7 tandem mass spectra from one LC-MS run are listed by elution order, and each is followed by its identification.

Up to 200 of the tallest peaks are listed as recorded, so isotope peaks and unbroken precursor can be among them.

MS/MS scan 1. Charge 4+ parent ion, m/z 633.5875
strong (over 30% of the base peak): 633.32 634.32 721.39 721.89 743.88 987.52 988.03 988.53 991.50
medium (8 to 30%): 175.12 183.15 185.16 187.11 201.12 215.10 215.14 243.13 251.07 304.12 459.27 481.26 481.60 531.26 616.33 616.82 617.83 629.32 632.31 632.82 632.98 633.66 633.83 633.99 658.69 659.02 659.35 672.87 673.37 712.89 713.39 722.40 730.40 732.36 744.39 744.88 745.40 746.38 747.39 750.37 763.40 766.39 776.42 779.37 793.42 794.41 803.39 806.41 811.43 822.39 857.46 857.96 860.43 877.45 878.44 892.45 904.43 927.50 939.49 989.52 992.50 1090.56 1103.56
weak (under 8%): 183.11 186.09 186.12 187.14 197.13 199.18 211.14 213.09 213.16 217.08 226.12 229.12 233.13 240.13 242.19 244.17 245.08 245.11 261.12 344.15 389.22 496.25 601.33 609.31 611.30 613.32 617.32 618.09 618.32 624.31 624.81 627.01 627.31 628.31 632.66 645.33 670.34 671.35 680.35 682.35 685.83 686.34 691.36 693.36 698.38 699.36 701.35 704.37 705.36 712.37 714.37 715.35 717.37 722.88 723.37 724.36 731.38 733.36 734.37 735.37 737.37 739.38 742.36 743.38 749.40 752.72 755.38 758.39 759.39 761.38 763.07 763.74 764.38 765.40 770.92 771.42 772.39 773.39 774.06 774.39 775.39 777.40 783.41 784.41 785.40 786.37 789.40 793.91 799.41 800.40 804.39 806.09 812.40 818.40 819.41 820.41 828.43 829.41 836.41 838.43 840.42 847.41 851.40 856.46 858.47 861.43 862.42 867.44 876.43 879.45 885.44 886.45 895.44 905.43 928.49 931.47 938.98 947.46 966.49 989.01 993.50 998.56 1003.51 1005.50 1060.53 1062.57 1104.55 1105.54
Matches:
  LEDVVPYKVPGRTETVTADNGIR at M+2 90%
Elemental formula: C110H181N31O37; Calculated monoisotopic mass: 2528.3235 Da; Backbone bonds with an ion: 11 of 22
Marked peaks: 175.12: y1, 459.27: y4, 645.33: y6, 746.38: y7, 743.88: y14^2+, 496.25: y14^3+, 793.42: y15^2+, 857.46: y16^2+, 938.98: y17^2+, 987.52: y18^2+, 658.69: y18^3+, 763.07: y21^3+, 806.09: y22^3+, 243.13: b2, 627.31: y6-H2O, 828.43: y8-NH3, 928.49: y9-H2O, 735.37: y14-NH3^2+, 783.41: b14-H2O^2+, 215.14: a2, 344.15: int(EDV), 389.22: int(PYK), 628.31: y6-H2O isotope, 659.02: y18^3+ isotope, 659.35: y18^3+ 2nd isotope, 744.39: y14^2+ isotope, 744.88: y14^2+ 2nd isotope, 747.39: y7 isotope, 763.40: y21^3+ isotope, 763.74: y21^3+ 2nd isotope, 857.96: y16^2+ isotope, 858.47: y16^2+ 2nd isotope, 939.49: y17^2+ isotope, 988.03: y18^2+ isotope, 988.53: y18^2+ 2nd isotope

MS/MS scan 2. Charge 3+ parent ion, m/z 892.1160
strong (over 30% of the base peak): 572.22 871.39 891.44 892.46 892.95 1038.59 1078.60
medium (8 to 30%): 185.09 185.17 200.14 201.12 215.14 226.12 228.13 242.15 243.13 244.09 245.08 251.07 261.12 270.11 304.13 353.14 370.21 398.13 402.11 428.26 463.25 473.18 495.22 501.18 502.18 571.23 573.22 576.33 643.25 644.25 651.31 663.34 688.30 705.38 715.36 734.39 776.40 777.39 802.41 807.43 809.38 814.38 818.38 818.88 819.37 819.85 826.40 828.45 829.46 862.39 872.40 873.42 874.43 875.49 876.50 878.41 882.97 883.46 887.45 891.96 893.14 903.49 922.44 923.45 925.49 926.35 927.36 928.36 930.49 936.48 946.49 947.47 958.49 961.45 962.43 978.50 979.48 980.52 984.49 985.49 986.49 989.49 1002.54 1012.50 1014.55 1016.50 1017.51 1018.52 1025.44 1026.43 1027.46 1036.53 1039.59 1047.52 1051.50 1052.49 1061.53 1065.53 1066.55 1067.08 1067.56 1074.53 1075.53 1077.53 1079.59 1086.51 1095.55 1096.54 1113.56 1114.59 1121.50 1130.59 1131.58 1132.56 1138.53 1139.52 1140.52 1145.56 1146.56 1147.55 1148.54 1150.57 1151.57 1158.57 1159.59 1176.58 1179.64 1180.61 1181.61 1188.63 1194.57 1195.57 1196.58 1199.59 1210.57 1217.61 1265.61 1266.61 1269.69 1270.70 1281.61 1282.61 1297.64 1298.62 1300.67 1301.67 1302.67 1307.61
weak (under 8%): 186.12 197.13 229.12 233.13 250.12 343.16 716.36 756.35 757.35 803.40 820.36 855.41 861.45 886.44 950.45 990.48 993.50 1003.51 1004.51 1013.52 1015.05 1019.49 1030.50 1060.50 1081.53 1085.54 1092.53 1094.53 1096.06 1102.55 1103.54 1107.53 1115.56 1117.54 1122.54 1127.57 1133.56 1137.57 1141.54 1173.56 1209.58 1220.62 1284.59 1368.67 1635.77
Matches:
  SAEEGKLLPLPGDTAESCGLELGATSK at M+1 90%
Marked peaks: 463.25: y5, 576.33: y6, 705.38: y7, 875.49: y9, 978.50: y10, 1065.53: y11, 1194.57: y12, 1265.61: y13, 1635.77: y17, 818.38: y17^2+, 1036.53: y21^2+, 715.36: b7, 828.45: b8, 925.49: b9, 1038.59: b10, 1220.62: b25^2+, 961.45: y10-NH3, 1047.52: y11-H2O, 1176.58: y12-H2O, 809.38: y17-H2O^2+, 270.11: b3-H2O, 242.15: int(LGA), 716.36: b7 isotope, 818.88: y17^2+ isotope, 829.46: b8 isotope, 876.50: y9 isotope, 1039.59: b10 isotope, 1195.57: y12 isotope, 1266.61: y13 isotope

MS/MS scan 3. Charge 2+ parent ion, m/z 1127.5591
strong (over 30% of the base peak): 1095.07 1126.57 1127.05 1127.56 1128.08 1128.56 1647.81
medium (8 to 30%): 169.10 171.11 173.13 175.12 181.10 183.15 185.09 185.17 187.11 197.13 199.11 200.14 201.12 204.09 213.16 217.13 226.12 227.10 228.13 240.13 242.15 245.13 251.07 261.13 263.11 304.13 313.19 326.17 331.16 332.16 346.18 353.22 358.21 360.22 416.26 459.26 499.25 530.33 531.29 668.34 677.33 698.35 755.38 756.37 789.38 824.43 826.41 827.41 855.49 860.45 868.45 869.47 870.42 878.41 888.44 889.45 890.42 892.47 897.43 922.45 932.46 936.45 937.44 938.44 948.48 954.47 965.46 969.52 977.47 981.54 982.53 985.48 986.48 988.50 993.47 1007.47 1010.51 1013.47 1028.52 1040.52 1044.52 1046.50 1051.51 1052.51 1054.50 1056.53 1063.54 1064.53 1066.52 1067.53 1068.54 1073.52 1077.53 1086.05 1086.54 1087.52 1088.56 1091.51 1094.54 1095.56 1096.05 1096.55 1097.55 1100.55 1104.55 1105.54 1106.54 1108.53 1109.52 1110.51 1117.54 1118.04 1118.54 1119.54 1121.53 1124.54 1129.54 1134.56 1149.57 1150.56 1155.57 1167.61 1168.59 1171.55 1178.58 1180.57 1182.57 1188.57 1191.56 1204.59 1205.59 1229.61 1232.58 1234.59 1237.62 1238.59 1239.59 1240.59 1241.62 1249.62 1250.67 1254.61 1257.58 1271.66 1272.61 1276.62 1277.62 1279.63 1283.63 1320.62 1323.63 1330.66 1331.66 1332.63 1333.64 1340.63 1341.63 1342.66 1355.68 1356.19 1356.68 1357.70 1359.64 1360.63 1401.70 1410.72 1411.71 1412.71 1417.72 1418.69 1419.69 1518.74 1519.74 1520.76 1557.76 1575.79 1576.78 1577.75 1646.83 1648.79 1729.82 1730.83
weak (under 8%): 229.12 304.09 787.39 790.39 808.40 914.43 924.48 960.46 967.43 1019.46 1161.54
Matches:
  TPFLM[Oxidation]AGTSYADLLSHDIQR at M+2 99%
Elemental formula: C99H154N26O32S; Calculated monoisotopic mass: 2251.0943 Da; Backbone bonds with an ion: 16 of 19
Marked peaks: 175.12: y1, 416.26: y3, 531.29: y4, 668.34: y5, 755.38: y6, 868.45: y7, 981.54: y8, 1167.61: y10, 1330.66: y11, 1417.72: y12, 1518.74: y13, 1575.79: y14, 1646.83: y15, 897.43: y16^2+, 199.11: b2, 346.18: b3, 459.26: b4, 677.33: b6, 1557.76: y14-H2O, 1067.53: y19-NH3^2+, 181.10: b2-H2O, 1520.76: b15-CH4SO, 171.11: a2, 1117.54: prec-H2O^2+, 332.16: int(LM[Oxidation]A), 358.21: int(PFL), 1118.04: prec-H2O^2+ isotope, 1118.54: prec-H2O^2+ 2nd isotope, 1331.66: y11 isotope, 1519.74: y13 isotope, 1576.78: y14 isotope

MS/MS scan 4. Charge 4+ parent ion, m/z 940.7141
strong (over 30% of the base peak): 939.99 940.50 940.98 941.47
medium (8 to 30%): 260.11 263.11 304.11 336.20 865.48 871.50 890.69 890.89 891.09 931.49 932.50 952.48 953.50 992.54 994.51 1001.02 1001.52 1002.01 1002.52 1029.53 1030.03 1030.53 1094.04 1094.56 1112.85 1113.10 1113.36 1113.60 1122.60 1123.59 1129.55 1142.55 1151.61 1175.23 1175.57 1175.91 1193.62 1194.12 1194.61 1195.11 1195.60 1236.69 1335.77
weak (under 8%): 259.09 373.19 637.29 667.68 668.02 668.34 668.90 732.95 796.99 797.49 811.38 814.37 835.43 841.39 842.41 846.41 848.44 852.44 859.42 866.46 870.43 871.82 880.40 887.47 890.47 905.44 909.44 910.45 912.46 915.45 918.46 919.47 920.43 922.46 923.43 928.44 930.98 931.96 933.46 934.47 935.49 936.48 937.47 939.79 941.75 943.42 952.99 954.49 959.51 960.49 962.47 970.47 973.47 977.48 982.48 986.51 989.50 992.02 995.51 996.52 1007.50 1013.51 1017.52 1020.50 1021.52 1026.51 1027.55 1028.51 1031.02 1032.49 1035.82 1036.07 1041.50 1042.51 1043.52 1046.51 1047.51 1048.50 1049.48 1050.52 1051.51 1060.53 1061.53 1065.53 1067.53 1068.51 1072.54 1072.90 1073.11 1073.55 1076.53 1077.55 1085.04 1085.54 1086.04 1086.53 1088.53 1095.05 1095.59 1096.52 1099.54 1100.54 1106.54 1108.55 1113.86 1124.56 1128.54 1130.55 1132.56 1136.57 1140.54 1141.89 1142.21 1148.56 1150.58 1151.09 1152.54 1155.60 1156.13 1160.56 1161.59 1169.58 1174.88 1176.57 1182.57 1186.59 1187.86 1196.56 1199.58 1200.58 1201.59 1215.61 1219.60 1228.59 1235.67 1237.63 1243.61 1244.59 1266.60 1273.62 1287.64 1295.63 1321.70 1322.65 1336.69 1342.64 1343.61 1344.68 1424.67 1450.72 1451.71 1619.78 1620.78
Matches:
  VHVEFSDEKDSVSLEGPPQEVEKAQESLETFIR at M+1 90%
Elemental formula: C164H256N42O59; Calculated monoisotopic mass: 3757.8323 Da; Backbone bonds with an ion: 15 of 32
Marked peaks: 865.48: y7, 994.51: y8, 1122.60: y9, 1193.62: y10, 1321.70: y11, 952.48: y16^2+, 1001.02: y17^2+, 667.68: y17^3+, 1029.53: y18^2+, 1094.04: y19^2+, 1150.58: y20^2+, 1344.68: y24^2+, 982.48: y26^3+, 1141.89: y30^3+, 336.20: b3, 814.37: b7, 943.42: b8, 637.29: b11^2+, 928.44: b17^2+, 922.46: b25^3+, 848.44: y7-NH3, 977.48: y8-NH3, 992.02: y17-H2O^2+, 1085.04: y19-H2O^2+, 842.41: b15-H2O^2+, 1032.49: b19-NH3^2+, 1096.52: b20-H2O^2+, 668.02: y17^3+ isotope, 952.99: y16^2+ isotope, 953.50: y16^2+ 2nd isotope, 1001.52: y17^2+ isotope, 1030.03: y18^2+ isotope, 1030.53: y18^2+ 2nd isotope, 1085.54: y19-H2O^2+ isotope, 1086.04: y19-H2O^2+ 2nd isotope, 1151.09: y20^2+ isotope

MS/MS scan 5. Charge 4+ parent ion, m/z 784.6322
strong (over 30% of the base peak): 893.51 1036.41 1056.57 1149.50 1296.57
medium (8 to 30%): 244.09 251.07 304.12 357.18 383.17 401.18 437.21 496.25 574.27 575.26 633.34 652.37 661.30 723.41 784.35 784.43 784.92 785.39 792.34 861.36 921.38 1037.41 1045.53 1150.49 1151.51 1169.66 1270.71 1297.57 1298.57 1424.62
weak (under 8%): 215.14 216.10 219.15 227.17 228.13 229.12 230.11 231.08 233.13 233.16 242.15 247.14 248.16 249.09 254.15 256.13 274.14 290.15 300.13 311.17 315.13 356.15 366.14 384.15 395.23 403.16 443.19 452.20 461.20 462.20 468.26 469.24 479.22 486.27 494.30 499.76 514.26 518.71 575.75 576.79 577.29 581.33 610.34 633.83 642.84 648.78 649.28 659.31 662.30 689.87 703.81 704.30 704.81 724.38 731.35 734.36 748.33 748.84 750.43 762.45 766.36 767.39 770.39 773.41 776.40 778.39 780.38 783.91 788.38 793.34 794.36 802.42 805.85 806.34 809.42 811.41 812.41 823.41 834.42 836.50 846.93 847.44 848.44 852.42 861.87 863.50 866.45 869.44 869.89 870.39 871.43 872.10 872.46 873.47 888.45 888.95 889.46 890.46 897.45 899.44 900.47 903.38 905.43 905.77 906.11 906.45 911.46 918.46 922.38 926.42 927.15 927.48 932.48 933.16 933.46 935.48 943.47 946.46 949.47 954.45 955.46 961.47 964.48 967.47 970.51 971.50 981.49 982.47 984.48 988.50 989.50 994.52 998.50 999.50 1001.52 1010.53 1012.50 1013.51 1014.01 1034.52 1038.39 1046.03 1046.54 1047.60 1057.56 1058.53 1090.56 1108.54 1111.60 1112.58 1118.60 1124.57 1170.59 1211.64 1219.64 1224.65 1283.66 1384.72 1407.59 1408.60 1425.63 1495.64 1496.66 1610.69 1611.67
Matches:
  TATM[Oxidation]TAGPRGPILLQDAQFLDEMSHFDR at M+1 98%
Elemental formula: C135H212N38O44S2; Calculated monoisotopic mass: 3133.4961 Da; Backbone bonds with an ion: 17 of 27
Marked peaks: 290.15: y2, 437.21: y3, 574.27: y4, 661.30: y5, 792.34: y6, 921.38: y7, 461.20: y7^2+, 1036.41: y8, 518.71: y8^2+, 1149.50: y9, 575.26: y9^2+, 1296.57: y10, 648.78: y10^2+, 1424.62: y11, 1495.64: y12, 748.33: y12^2+, 1610.69: y13, 805.85: y13^2+, 869.89: y14^2+, 926.42: y15^2+, 905.43: y24^3+, 954.45: y25^3+, 274.14: b3, 1170.59: b12, 1283.66: b13, 903.38: y7-H2O, 452.20: y7-H2O^2+, 1407.59: y11-NH3, 703.81: y11-H2O^2+, 704.30: y11-NH3^2+, 861.36: y14-NH3^2+, 256.13: b3-H2O, 357.18: b4-CH4SO, 403.16: b4-H2O, 576.79: b12-H2O^2+, 577.29: b12-NH3^2+, 633.34: b13-H2O^2+, 633.83: b13-NH3^2+, 689.87: b14-H2O^2+, 811.41: b16-H2O^2+, 846.93: b17-H2O^2+, 847.44: b17-NH3^2+, 911.46: b18-NH3^2+, 230.11: int(TAG), 315.13: int(QDA), 443.19: int(QDAQ), 462.20: int(DAQF), 649.28: y10^2+ isotope, 662.30: y5 isotope, 748.84: y12^2+ isotope, 793.34: y6 isotope, 861.87: y14-NH3^2+ isotope, 870.39: y14^2+ isotope, 905.77: y24^3+ isotope, 1037.41: y8 isotope, 1150.49: y9 isotope, 1297.57: y10 isotope, 1298.57: y10 2nd isotope, 1408.60: y11-NH3 isotope, 1425.63: y11 isotope, 1496.66: y12 isotope

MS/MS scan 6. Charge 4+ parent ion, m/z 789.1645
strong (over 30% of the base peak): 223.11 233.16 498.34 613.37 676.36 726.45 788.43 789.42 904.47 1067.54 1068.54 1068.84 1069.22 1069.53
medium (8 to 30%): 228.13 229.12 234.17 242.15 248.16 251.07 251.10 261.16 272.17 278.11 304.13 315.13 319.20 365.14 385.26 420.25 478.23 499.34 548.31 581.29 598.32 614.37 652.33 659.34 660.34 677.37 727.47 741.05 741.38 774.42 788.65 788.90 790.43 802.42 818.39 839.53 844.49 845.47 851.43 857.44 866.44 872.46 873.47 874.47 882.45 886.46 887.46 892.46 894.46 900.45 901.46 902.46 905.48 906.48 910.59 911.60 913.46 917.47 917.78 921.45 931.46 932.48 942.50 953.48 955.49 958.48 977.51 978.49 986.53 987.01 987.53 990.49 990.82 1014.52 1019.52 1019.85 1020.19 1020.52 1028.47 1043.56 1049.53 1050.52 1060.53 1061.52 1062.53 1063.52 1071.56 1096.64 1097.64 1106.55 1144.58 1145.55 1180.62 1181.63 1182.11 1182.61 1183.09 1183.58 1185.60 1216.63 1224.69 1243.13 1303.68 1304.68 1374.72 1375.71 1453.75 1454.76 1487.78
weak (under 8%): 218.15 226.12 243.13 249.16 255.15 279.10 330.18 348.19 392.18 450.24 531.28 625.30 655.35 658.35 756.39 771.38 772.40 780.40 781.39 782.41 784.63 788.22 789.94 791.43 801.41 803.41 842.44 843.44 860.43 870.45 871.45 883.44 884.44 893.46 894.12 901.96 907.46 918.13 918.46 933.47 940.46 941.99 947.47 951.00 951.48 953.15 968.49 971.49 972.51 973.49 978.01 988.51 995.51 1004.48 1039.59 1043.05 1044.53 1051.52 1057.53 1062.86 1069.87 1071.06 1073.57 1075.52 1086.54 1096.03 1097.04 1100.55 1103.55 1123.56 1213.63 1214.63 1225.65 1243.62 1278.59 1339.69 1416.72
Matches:
  GLAEN[Deamidated]IASLKSEKESLETALYDLQQTATK at M+1 85%
Elemental formula: C136H226N34O51; Calculated monoisotopic mass: 3151.6136 Da; Backbone bonds with an ion: 12 of 28
Marked peaks: 248.16: y2, 319.20: y3, 420.25: y4, 548.31: y5, 676.36: y6, 904.47: y8, 1067.54: y9, 1180.62: y10, 242.15: b3, 1214.63: b12, 951.48: b18^2+, 987.01: b19^2+, 658.35: b19^3+, 1043.56: b20^2+, 1182.61: b22^2+, 531.28: y5-NH3, 659.34: y6-NH3, 886.46: y8-H2O, 887.46: y8-NH3, 1049.53: y9-H2O, 581.29: b6-H2O, 652.33: b7-H2O, 1453.75: b14-H2O, 771.38: b15-NH3^2+, 892.46: b17-NH3^2+, 978.49: b19-NH3^2+, 348.19: int(ALY), 392.18: int(LYD), 660.34: y6-NH3 isotope, 677.37: y6 isotope, 905.48: y8 isotope, 906.48: y8 2nd isotope, 1050.52: y9-H2O isotope, 1068.54: y9 isotope, 1181.63: y10 isotope, 1454.76: b14-H2O isotope

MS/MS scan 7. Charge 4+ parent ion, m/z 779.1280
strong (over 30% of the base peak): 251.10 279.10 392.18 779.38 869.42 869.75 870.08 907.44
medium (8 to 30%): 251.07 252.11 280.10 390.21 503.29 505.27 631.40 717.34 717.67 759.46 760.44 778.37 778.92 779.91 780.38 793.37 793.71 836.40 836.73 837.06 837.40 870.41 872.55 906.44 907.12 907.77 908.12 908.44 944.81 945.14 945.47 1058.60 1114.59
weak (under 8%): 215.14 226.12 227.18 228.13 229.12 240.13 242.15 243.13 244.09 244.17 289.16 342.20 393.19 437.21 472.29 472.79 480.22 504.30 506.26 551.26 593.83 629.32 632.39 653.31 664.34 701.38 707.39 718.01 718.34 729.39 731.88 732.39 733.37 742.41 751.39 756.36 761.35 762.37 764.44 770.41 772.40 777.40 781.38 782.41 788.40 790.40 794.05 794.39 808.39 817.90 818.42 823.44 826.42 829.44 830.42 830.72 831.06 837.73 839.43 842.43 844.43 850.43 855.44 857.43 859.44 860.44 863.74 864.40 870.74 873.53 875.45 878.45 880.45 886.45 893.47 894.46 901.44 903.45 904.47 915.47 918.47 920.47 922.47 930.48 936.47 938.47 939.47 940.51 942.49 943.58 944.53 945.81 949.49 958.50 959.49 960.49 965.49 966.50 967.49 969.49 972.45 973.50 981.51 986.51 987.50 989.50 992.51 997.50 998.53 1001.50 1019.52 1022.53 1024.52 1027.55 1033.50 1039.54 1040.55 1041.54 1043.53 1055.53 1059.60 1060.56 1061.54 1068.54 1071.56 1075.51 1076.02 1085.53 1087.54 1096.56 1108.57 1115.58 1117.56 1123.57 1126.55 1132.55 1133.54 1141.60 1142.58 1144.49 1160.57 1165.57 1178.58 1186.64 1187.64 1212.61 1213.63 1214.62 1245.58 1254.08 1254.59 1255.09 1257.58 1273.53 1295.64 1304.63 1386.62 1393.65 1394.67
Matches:
  DYLLVELDERDDGDEFQDALQKITGGR at M+3 98%
Elemental formula: C133H208N36O50; Calculated monoisotopic mass: 3109.4840 Da; Backbone bonds with an ion: 17 of 26
Marked peaks: 289.16: y3, 390.21: y4, 503.29: y5, 631.40: y6, 759.46: y7, 872.55: y8, 943.58: y9, 472.29: y9^2+, 1058.60: y10, 1186.64: y11, 593.83: y11^2+, 731.88: y13^2+, 817.90: y15^2+, 1075.51: y19^2+, 717.34: y19^3+, 793.37: y21^3+, 1254.08: y22^2+, 836.40: y22^3+, 869.42: y23^3+, 907.12: y24^3+, 944.81: y25^3+, 279.10: b2, 392.18: b3, 505.27: b4, 733.37: b6, 1304.63: b22^2+, 742.41: y7-NH3, 1245.58: y22-NH3^2+, 251.10: a2, 215.14: int(IT), 227.18: int(LL), 229.12: int(VE), 242.15: int(LQ), 243.13: int(EL), 244.09: int(QD), 342.20: int(LVE), 252.11: a2 isotope, 280.10: b2 isotope, 393.19: b3 isotope, 472.79: y9^2+ isotope, 504.30: y5 isotope, 793.71: y21^3+ isotope, 794.05: y21^3+ 2nd isotope, 794.39: y21^3+ 3rd isotope, 836.73: y22^3+ isotope, 837.06: y22^3+ 2nd isotope, 837.40: y22^3+ 3rd isotope, 869.75: y23^3+ isotope, 870.08: y23^3+ 2nd isotope, 870.41: y23^3+ 3rd isotope, 907.44: y24^3+ isotope, 907.77: y24^3+ 2nd isotope, 945.14: y25^3+ isotope, 945.47: y25^3+ 2nd isotope, 945.81: y25^3+ 3rd isotope, 1059.60: y10 isotope, 1076.02: y19^2+ isotope, 1187.64: y11 isotope, 1254.59: y22^2+ isotope, 1255.09: y22^2+ 2nd isotope

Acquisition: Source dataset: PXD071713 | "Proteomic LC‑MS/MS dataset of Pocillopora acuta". Organism: Pocillopora acuta. The sample: material: whole larvae (pool of 10); time: planula larva. Protease for the digest: trypsin. Instrument: Q Exactive HF, HCD.